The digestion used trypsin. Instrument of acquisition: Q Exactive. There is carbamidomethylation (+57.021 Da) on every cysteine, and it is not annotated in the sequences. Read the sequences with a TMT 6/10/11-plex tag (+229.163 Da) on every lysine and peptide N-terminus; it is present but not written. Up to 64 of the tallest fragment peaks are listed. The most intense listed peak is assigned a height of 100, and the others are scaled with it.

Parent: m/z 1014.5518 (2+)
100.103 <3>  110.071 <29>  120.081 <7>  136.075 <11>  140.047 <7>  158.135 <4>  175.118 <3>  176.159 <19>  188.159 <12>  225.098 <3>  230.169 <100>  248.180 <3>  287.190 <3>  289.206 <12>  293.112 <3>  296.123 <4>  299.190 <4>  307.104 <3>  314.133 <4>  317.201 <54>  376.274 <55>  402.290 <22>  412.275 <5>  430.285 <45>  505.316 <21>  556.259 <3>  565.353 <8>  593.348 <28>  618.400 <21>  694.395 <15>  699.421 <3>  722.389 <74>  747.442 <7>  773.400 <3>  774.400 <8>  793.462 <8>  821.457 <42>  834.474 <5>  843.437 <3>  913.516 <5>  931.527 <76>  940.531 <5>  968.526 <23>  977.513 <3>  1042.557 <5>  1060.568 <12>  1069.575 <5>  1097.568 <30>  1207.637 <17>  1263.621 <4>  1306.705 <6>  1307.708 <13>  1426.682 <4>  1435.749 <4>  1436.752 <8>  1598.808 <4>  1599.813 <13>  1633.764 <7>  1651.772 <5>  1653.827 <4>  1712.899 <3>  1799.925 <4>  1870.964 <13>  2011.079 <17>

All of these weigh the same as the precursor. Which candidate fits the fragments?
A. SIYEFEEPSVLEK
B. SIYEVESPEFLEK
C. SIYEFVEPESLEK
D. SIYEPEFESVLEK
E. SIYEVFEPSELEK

Selected: E, SIYEVFEPSELEK.

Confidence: 0.99
Explained peaks:
ion	m/z
y_1 +K	376.27
y_2 +E	505.32
y_3 +L	618.40
y_4 +E	747.44
y_5 +S	834.47
y_6 +P	931.53
y_7 +E	1060.57
y_8 +F	1207.64
y_9 +V	1306.71
y_10 +E	1435.75
y_11 +Y	1598.81
b_1 +S	317.20
b_2 +I	430.29
b_3 +Y	593.35
b_4 +E	722.39
b_5 +V	821.46
b_6 +F	968.53
b_7 +E	1097.57
y_6-H2O	913.52
y_7-H2O	1042.56
b_2-H2O	412.28
a_1	289.21
a_2	402.29
a_3	565.35
a_4	694.40
a_5	793.46
a_6	940.53
a_7	1069.58
internal YE	293.11
internal EPS-H2O	296.12
internal EPS	314.13
internal PSELE	556.26
imm F	120.08
imm Y	136.08
tag ion	230.17